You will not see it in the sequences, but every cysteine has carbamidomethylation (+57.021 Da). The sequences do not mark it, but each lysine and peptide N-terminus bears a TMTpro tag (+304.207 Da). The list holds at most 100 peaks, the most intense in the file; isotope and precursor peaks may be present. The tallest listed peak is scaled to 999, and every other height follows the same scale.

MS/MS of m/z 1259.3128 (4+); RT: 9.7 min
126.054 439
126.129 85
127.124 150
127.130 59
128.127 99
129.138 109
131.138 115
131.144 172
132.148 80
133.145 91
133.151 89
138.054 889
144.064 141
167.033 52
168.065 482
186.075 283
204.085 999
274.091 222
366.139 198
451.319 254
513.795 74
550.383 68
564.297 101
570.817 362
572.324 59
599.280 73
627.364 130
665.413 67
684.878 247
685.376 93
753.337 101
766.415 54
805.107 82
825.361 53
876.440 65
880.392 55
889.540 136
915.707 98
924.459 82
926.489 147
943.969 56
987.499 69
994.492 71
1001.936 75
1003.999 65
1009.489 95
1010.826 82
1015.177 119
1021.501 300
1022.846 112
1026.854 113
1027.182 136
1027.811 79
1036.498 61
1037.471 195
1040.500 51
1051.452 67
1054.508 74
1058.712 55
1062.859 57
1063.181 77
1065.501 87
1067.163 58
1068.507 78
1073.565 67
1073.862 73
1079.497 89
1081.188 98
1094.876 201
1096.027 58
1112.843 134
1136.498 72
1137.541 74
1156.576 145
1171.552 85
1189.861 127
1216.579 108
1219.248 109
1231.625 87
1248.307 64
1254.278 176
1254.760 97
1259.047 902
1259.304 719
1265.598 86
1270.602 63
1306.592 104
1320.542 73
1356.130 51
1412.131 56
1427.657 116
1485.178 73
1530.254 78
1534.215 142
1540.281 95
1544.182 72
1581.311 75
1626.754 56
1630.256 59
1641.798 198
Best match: DGSIVIHNLDYSDN(HexNAc5Hex4NeuAc1)GTFTCDVK with an M+1 precursor
How sure: highly likely
Theoretical neutral mass: 5032.2297 Da; Intensity explained: 48%; Bonds covered: 13 of 21; Protein: Myelin protein P0 (MPZ, P25189); Measured neutral mass: 5033.222 Da (M+1 peak); Order not fixed by the main ion series: D1-S3, I4-I6, S12-N14, G15-T16, T18-C19
Peak labels: reporter ion = 126.13, reporter ion = 127.12, reporter ion = 127.13, reporter ion = 128.13, reporter ion = 129.14, reporter ion = 131.14, reporter ion = 131.14, reporter ion = 132.15, reporter ion = 133.15, reporter ion = 133.15, HexNAc fragment = 138.05, HexNAc fragment = 144.06, HexNAc-2H2O = 168.07, HexNAc-H2O = 186.08, HexNAc = 204.09, NeuAc-H2O = 274.09, HexHexNAc = 366.14, y1 = 451.32, b7(2+) = 513.80, y2 = 550.38, b3 = 564.30, b8(2+) = 570.82, b9(2+) = 627.36, y3 = 665.41, b10(2+) = 684.88, b10(2+) 13C = 685.38, b11(2+) = 766.42, b6 = 889.54, b14(2+) = 924.46, y5 = 926.49, b15-H2O(2+) = 943.97, b16-H2O(2+) = 994.49, Y0(3+) = 1026.85, Y0(3+) 13C = 1027.18, b17-NH3(2+) = 1068.51, y6 = 1073.57, y7-H2O = 1156.58, y8 = 1231.63

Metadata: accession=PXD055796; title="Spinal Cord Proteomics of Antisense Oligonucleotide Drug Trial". This one is from Homo sapiens. Enzyme used for proteolysis: trypsin. Fragmentation was carried out by HCD, with Orbitrap Astral as the instrument.